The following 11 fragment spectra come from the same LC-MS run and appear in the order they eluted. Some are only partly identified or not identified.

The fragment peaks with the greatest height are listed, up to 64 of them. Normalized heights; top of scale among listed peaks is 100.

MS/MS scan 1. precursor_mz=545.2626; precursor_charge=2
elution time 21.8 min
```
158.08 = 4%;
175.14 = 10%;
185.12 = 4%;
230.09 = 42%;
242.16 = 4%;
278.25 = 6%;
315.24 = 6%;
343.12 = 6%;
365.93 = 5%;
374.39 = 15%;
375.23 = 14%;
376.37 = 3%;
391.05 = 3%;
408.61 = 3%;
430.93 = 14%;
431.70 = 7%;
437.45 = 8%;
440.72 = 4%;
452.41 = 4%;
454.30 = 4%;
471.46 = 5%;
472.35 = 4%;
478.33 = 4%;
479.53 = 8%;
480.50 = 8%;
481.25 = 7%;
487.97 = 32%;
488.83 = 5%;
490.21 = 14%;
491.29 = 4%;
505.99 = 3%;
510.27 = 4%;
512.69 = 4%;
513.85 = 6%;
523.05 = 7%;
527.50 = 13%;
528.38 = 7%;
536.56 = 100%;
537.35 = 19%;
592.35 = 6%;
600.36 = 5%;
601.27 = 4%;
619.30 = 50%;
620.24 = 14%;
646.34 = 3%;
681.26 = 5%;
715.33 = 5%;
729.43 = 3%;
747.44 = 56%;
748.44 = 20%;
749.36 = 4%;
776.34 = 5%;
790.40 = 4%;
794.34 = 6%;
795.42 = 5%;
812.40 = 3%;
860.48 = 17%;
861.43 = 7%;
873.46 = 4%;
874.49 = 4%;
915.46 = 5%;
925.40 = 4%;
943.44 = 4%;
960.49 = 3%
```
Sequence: N(deam)NLKEDAER
ID confidence: 65%
Other contenders: NN(deam)LKEDAER (35%)
The doubt is over which residue is modified.
Assignments, assuming the first:
- y(1), 175.14
- y(3), 375.23
- y(4), 490.21
- y(5), 619.30
- y(6), 747.44
- y(6)++, 374.39
- y(7), 860.48
- y(7)++, 430.93
- y(8)++, 487.97
- b(2), 230.09
- b(3), 343.12
- b(5), 600.36
- b(6), 715.33
- b(8), 915.46
- y(1)-NH3, 158.08
- y(6)-H2O, 729.43
- b(4)-NH3, 454.30
- a(3), 315.24
- precursor-H2O++, 536.56
- y(3) isotope, 376.37
- y(4) isotope, 491.29
- y(5) isotope, 620.24
- y(6) isotope, 748.44
- y(7) isotope, 861.43

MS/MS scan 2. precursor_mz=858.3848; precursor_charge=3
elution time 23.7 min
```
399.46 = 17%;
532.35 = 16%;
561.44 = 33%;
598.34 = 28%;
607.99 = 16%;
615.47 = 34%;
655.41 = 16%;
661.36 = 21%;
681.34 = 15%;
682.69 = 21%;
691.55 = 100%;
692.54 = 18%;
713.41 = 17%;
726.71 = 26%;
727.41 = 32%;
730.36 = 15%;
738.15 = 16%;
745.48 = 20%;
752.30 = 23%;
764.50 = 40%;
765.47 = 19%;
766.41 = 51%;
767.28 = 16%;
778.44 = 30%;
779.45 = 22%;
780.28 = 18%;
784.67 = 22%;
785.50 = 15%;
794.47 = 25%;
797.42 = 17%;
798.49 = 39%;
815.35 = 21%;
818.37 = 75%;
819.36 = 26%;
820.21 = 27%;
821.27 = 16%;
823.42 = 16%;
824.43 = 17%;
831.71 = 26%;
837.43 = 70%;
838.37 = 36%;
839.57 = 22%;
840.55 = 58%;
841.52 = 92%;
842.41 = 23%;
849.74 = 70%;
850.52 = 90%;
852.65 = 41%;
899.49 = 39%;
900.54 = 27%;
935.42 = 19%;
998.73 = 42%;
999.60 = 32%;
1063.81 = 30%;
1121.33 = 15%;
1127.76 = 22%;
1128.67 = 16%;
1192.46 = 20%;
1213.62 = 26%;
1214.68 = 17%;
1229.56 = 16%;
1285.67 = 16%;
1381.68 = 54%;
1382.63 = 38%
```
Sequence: DGM(ox)KEGTEAADAPASQVTHQ(deam)EGAQK
ID confidence: 55%
Other contenders: DGM(ox)KEGTEAADAPASQVTHQEGAQ(deam)K (25%); DGM(ox)KEGTEAADAPASQ(deam)VTHQEGAQK (15%)
The doubt is over which residue is modified.
Assignments, assuming the first:
- y(5), 532.35
- y(6), 661.36
- y(7), 798.49
- y(8), 899.49
- y(9), 998.73
- y(11), 1213.62
- y(13), 1381.68
- y(13)++, 691.55
- y(15)++, 784.67
- y(21)++, 1063.81
- y(22)++, 1127.76
- y(22)+++, 752.30
- y(24)++, 1229.56
- b(9), 935.42
- b(11), 1121.33
- b(11)++, 561.44
- b(12), 1192.46
- y(16)++ or y(24)+++, 820.21
- precursor-H2O+++, 852.65
- y(8) isotope, 900.54
- y(9) isotope, 999.60
- y(11) isotope, 1214.68
- y(13) isotope, 1382.63

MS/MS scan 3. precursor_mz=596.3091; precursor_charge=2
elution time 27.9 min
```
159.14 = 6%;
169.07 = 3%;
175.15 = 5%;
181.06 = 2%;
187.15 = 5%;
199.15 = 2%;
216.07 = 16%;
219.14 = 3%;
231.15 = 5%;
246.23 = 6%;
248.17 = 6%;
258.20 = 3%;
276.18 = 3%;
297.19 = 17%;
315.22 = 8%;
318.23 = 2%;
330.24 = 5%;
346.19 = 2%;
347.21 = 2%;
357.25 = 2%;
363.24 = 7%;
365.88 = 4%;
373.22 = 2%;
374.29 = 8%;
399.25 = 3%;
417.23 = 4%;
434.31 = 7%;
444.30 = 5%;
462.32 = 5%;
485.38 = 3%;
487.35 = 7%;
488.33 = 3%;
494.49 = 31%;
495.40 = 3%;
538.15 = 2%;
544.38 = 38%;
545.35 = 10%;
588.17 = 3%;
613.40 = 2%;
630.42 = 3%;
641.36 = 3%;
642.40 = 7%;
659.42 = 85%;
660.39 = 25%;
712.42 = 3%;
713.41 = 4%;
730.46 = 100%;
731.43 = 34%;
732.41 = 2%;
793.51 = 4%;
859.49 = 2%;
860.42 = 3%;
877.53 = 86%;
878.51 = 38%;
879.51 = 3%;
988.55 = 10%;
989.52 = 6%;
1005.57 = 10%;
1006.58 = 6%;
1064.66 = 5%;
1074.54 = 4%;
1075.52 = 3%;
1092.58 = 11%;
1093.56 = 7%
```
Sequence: VSQFAN(deam)GLQAR
ID confidence: 95%
Other contenders: none in contention
Modified residues: deamidation on N6
Cleavages seen: 10 of 10
Assignments:
- y(1), 175.15
- y(2), 246.23
- y(3), 374.29
- y(4), 487.35
- y(5), 544.38
- y(6), 659.42
- y(6)++, 330.24
- y(7), 730.46
- y(8), 877.53
- y(9), 1005.57
- y(10), 1092.58
- b(2), 187.15
- b(3), 315.22
- b(4), 462.32
- y(3)-NH3, 357.25
- y(6)-H2O, 641.36
- y(6)-NH3, 642.40
- y(7)-H2O, 712.42
- y(7)-NH3, 713.41
- y(8)-H2O, 859.49
- y(8)-NH3, 860.42
- y(9)-NH3, 988.55
- y(10)-H2O, 1074.54
- b(2)-H2O, 169.07
- b(3)-H2O, 297.19
- b(4)-H2O, 444.30
- b(6)-H2O, 630.42
- a(2), 159.14
- a(4), 434.31
- y(4) isotope, 488.33
- y(5) isotope, 545.35
- y(6) isotope, 660.39
- y(7) isotope, 731.43
- y(8) isotope, 878.51
- y(9) isotope, 1006.58
- y(10) isotope, 1093.56

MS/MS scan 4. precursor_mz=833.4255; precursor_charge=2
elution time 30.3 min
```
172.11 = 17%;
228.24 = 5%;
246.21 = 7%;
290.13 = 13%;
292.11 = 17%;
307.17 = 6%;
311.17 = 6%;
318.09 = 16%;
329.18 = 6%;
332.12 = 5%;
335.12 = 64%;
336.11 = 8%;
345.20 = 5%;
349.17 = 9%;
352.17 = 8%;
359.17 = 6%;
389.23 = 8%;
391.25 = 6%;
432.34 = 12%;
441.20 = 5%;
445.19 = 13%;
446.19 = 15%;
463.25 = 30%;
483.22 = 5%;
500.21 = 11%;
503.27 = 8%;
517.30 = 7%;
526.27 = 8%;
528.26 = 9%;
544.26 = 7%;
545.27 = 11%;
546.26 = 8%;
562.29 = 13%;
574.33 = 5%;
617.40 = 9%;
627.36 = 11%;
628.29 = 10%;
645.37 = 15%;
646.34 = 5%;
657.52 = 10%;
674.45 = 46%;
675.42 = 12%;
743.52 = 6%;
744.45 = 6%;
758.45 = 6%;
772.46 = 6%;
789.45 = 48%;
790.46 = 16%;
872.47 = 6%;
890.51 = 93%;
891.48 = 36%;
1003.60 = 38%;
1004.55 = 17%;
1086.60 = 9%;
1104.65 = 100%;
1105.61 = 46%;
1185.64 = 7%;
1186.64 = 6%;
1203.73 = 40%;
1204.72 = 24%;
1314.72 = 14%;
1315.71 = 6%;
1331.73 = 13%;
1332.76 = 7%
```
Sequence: NGYQVTITN(deam)GNASVVK
ID confidence: 98%
Other contenders: none in contention
Modified residues: deamidation on N9
Cleavages seen: 13 of 15
Assignments:
- y(2), 246.21
- y(3), 345.20
- y(4), 432.34
- y(5), 503.27
- y(6), 617.40
- y(7), 674.45
- y(8), 789.45
- y(9), 890.51
- y(10), 1003.60
- y(11), 1104.65
- y(12), 1203.73
- y(13), 1331.73
- b(2), 172.11
- b(3), 335.12
- b(4), 463.25
- b(5), 562.29
- y(2)-H2O, 228.24
- y(8)-NH3, 772.46
- y(9)-H2O, 872.47
- y(11)-H2O, 1086.60
- y(12)-H2O, 1185.64
- y(13)-NH3, 1314.72
- b(3)-NH3, 318.09
- b(4)-H2O, 445.19
- b(4)-NH3, 446.19
- b(5)-H2O, 544.26
- b(5)-NH3, 545.27
- b(6)-H2O, 645.37
- b(7)-H2O, 758.45
- a(3), 307.17
- y(13)-H2O++ or y(7)-NH3, 657.52
- y(7) isotope, 675.42
- y(8) isotope, 790.46
- y(9) isotope, 891.48
- y(10) isotope, 1004.55
- y(11) isotope, 1105.61
- y(12) isotope, 1204.72
- y(13)-NH3 isotope, 1315.71
- y(13) isotope, 1332.76

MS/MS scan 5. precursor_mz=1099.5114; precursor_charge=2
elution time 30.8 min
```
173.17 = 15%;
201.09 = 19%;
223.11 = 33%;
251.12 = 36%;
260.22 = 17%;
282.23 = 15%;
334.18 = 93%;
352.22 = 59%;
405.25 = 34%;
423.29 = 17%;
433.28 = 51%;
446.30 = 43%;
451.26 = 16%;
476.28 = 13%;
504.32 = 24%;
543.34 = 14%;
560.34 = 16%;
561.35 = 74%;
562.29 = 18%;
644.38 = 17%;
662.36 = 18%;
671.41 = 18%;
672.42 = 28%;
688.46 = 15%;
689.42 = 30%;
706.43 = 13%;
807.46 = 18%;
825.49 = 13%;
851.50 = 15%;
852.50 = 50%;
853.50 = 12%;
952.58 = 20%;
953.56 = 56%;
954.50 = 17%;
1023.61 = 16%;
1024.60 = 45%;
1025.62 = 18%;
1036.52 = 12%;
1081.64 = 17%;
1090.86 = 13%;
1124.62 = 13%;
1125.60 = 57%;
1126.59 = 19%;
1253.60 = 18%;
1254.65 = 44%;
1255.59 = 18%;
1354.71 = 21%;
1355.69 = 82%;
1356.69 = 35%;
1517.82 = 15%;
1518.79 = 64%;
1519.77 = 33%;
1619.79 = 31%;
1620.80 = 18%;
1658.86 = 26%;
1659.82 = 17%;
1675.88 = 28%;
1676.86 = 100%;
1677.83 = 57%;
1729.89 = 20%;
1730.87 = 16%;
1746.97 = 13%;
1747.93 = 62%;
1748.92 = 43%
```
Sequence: SYTVAGTYTETATYQN(deam)GEIK
ID confidence: 95%
Other contenders: none in contention
Modified residues: deamidation on N16
Cleavages seen: 16 of 19
Assignments:
- y(2), 260.22
- y(4), 446.30
- y(5), 561.35
- y(6), 689.42
- y(7), 852.50
- y(8), 953.56
- y(9), 1024.60
- y(10), 1125.60
- y(11), 1254.65
- y(12), 1355.69
- y(13), 1518.79
- y(14), 1619.79
- y(15), 1676.86
- y(16), 1747.93
- b(2), 251.12
- b(3), 352.22
- b(4), 451.26
- y(5)-H2O, 543.34
- y(6)-H2O, 671.41
- y(6)-NH3, 672.42
- y(15)-H2O, 1658.86
- y(16)-H2O, 1729.89
- b(3)-H2O, 334.18
- b(4)-H2O, 433.28
- b(5)-H2O, 504.32
- b(7)-H2O, 662.36
- b(8)-H2O, 825.49
- a(2), 223.11
- a(4), 423.29
- precursor-H2O++, 1090.86
- y(5) isotope, 562.29
- y(7) isotope, 853.50
- y(8) isotope, 954.50
- y(9) isotope, 1025.62
- y(10) isotope, 1126.59
- y(11) isotope, 1255.59
- y(12) isotope, 1356.69
- y(13) isotope, 1519.77
- y(15) isotope, 1677.83
- y(16) isotope, 1748.92

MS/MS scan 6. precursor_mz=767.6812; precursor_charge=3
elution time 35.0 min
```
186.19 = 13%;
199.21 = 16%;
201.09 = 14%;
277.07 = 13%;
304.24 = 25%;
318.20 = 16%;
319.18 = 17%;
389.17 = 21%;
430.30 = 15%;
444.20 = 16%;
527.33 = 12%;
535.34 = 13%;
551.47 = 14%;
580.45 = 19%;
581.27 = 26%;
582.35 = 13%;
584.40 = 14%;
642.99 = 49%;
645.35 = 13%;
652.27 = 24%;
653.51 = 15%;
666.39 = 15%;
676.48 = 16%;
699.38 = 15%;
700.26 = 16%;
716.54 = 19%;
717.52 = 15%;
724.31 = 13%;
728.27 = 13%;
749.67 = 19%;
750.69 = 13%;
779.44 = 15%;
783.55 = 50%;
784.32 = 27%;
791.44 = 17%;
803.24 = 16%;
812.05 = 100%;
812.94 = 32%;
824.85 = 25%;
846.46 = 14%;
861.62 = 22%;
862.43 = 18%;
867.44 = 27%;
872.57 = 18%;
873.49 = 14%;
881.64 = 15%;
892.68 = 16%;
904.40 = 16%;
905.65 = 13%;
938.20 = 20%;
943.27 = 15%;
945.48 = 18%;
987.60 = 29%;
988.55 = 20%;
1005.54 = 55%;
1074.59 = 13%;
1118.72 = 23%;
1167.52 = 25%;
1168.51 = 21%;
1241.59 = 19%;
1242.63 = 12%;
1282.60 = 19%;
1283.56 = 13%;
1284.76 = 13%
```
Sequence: VGFIYVGPADDGGWSQAHDN(-nh3)GR
ID confidence: 70%
Other contenders: another sequence or form (30%)
Assignments:
- y(4), 444.20
- y(5), 581.27
- y(6), 652.27
- y(8), 867.44
- y(9)++, 527.33
- y(11), 1167.52
- y(11)++, 584.40
- y(12), 1282.60
- y(13)++, 699.38
- y(15)++, 783.55
- y(16)++, 812.05
- y(17)++, 861.62
- y(18)++, 943.27
- b(3), 304.24
- b(5), 580.45
- y(5) isotope, 582.35
- y(11) isotope, 1168.51
- y(12) isotope, 1283.56

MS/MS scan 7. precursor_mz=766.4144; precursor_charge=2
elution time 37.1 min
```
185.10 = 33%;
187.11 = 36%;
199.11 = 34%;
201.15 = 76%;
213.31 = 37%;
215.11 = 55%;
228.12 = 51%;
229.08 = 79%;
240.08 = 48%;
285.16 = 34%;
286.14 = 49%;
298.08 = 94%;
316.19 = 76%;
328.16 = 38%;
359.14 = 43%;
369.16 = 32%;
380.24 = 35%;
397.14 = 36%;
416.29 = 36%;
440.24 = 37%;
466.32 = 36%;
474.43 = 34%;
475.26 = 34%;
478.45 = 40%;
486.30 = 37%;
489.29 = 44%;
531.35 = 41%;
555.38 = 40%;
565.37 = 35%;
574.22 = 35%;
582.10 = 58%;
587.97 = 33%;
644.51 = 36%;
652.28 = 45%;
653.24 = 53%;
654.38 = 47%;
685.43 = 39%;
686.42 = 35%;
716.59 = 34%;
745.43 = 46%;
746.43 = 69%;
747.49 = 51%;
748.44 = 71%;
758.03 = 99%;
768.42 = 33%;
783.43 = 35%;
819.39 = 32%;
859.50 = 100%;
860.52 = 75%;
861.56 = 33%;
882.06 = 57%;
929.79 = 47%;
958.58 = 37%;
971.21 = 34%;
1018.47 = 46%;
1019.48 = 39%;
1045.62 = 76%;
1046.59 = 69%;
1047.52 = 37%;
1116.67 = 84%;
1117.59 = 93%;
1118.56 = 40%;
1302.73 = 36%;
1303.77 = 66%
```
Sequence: VESVASVLN(deam)TGDVLK
ID confidence: 65%
Other contenders: another sequence or form (35%)
Assignments:
- y(4), 474.43
- y(5), 531.35
- y(8), 860.52
- y(10), 1046.59
- y(11), 1117.59
- y(13), 1303.77
- b(2), 229.08
- b(3), 316.19
- b(5), 486.30
- a(2), 201.15
- y(8) isotope, 861.56
- y(10) isotope, 1047.52
- y(11) isotope, 1118.56

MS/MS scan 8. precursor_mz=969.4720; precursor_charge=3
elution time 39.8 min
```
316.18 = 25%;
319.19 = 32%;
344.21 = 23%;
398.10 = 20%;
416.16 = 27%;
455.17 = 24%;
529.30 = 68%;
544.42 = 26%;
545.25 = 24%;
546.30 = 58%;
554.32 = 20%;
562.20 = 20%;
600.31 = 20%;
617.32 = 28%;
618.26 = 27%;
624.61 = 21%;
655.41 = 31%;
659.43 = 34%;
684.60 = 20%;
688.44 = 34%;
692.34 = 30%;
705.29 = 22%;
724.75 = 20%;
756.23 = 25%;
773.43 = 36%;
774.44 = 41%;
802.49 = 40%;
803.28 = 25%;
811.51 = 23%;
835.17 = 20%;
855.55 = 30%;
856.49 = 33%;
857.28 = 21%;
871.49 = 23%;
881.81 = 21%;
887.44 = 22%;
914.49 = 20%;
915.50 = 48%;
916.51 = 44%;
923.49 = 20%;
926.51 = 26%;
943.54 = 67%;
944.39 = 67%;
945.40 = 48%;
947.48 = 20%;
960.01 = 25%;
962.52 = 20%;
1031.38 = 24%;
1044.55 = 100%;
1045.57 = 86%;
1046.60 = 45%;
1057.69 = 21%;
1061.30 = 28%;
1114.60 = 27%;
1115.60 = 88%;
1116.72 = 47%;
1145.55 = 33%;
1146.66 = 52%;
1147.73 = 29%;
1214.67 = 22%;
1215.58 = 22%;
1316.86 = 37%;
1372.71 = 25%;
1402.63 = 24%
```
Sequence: TGDAAIYGSSAEEGAQLAVAEINAAGGIDGK
ID confidence: 90%
Other contenders: none in contention
Modified residues: none
Cleavages seen: 14 of 30
Termini: one end was not made by the enzyme
Assignments:
- y(3), 319.19
- y(6), 546.30
- y(7), 617.32
- y(8), 688.44
- y(9), 802.49
- y(10), 915.50
- y(11), 1044.55
- y(12), 1115.60
- y(13), 1214.67
- b(5), 416.16
- b(6), 529.30
- b(7), 692.34
- b(10), 923.49
- b(17)++, 811.51
- b(24)++, 1145.55
- y(7)-NH3, 600.31
- b(5)-H2O, 398.10
- b(19)-H2O++, 887.44
- y(12) isotope, 1116.72

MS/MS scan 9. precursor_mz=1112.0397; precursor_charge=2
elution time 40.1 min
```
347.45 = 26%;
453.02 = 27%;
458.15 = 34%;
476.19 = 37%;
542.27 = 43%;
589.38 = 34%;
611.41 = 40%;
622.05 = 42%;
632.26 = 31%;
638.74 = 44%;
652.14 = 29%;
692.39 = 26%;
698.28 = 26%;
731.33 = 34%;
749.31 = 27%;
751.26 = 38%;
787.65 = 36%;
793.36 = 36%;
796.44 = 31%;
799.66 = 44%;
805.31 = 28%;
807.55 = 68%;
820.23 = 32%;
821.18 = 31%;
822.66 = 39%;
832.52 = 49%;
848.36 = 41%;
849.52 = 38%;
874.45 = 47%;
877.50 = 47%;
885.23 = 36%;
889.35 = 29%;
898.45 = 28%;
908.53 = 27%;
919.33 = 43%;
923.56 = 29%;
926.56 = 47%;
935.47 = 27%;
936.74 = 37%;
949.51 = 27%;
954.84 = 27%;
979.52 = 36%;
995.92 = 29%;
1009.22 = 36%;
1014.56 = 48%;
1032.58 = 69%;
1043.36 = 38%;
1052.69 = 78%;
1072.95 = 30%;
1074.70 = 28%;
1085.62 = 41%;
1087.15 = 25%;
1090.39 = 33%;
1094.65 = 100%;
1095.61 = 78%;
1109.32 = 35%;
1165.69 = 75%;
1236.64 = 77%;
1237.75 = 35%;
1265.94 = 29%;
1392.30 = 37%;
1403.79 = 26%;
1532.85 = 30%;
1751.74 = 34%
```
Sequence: DGVTVDETGIAAN(deam)ATSMLESLK
ID confidence: 99%
Other contenders: none in contention
Modified residues: deamidation on N13
Cleavages seen: 10 of 21
Assignments:
- y(3), 347.45
- y(5), 589.38
- y(7), 807.55
- y(8), 908.53
- y(9), 979.52
- y(10), 1094.65
- y(11), 1165.69
- y(12), 1236.64
- y(17), 1751.74
- b(9), 874.45
- b(7)-H2O, 698.28
- y(10) isotope, 1095.61
- y(12) isotope, 1237.75

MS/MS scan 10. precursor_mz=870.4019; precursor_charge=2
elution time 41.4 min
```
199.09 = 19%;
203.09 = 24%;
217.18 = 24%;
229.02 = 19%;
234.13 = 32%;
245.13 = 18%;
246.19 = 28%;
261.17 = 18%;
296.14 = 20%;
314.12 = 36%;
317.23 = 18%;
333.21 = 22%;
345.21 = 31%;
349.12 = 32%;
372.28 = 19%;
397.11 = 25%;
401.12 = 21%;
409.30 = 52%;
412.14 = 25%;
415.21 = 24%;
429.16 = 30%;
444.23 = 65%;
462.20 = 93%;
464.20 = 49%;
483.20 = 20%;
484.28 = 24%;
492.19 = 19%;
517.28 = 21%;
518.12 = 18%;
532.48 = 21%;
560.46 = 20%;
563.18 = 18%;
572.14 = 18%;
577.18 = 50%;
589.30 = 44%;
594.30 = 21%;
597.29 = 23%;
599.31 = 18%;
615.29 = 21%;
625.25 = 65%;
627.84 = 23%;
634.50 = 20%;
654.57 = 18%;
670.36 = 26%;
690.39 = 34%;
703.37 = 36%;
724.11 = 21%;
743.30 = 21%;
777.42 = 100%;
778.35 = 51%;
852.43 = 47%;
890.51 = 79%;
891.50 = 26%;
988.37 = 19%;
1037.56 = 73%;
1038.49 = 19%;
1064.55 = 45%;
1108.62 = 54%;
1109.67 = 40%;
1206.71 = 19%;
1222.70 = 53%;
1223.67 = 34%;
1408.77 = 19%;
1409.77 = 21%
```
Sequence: SDEN(deam)ANAFISLLDDSK
ID confidence: 65%
Other contenders: SDENAN(deam)AFISLLDDSK (30%)
The doubt is over which residue is modified.
Assignments, assuming the first:
- y(2), 234.13
- y(3), 349.12
- y(4), 464.20
- y(5), 577.18
- y(6), 690.39
- y(7), 777.42
- y(8), 890.51
- y(9), 1037.56
- y(10), 1108.62
- y(11), 1222.70
- y(13), 1408.77
- b(2), 203.09
- b(7), 703.37
- y(2)-NH3, 217.18
- b(3)-H2O, 314.12
- b(4)-H2O, 429.16
- b(6)-NH3, 615.29
- y(7) isotope, 778.35
- y(8) isotope, 891.50
- y(9) isotope, 1038.49
- y(10) isotope, 1109.67
- y(11) isotope, 1223.67

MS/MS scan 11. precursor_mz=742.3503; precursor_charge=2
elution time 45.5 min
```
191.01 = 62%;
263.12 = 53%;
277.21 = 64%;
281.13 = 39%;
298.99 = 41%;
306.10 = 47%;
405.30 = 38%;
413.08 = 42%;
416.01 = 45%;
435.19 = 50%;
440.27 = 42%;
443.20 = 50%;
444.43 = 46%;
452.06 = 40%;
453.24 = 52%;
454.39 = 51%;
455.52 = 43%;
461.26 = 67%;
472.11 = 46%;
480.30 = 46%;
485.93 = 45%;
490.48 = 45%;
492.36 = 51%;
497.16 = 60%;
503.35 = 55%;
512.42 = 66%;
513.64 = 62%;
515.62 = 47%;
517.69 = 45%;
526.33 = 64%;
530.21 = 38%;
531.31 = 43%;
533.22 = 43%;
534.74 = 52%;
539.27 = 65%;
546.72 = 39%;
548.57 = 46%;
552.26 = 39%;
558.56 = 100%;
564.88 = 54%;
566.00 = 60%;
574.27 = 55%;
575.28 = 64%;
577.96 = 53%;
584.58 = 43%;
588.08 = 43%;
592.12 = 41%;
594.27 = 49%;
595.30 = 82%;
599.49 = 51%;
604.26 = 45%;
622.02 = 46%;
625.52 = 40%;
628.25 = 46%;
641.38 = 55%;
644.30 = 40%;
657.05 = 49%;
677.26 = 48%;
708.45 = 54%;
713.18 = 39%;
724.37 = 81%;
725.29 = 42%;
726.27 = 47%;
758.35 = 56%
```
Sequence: EFLATDVIAAFDGD
ID confidence: 75%
Other contenders: another sequence or form (25%)
Assignments:
- y(3), 306.10
- y(4), 453.24
- y(6), 595.30
- y(7), 708.45
- b(2), 277.21
- b(4), 461.26

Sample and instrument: Experimental condition: organism: enrichment culture (Acetobacterium wieringae and Comamonas sp.); material: cells; medium: H2/bicarbonate minimal medium; treatment: no isoprene; time: 10 days. Protease: trypsin. Mass spectrometer: Orbitrap Fusion Lumos. Fragmentation method: HCD. Low-resolution MS/MS; allow 0.5 m/z on fragment masses.